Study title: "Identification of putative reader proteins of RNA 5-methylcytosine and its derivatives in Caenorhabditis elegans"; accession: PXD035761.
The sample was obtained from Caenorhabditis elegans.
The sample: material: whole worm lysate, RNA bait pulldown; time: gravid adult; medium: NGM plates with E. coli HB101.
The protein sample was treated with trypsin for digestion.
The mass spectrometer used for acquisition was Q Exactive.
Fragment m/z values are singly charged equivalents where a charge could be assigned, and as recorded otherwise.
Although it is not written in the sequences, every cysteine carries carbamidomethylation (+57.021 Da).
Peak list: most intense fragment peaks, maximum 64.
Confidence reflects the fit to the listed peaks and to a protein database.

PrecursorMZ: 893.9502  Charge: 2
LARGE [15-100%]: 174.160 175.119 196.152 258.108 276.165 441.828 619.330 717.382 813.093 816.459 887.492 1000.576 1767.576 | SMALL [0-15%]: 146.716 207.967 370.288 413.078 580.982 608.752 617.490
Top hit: ASEQENQLAVVNLDTR [0.90]
Mods: none | Calculated monoisotopic mass: 1785.8857 Da | Mass error: +0.1 ppm | Bonds covered: 6 of 15 | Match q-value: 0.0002 | Organism: Caenorhabditis elegans | Measured neutral mass: 1785.886 Da | Order not shown by the fragments: A1-Q7, V11-D14
Peaks accounted for: y1 175.119, int. EQ 258.108, y2 276.165, y6 717.382, y7 816.459, y8 887.492, y9 1000.576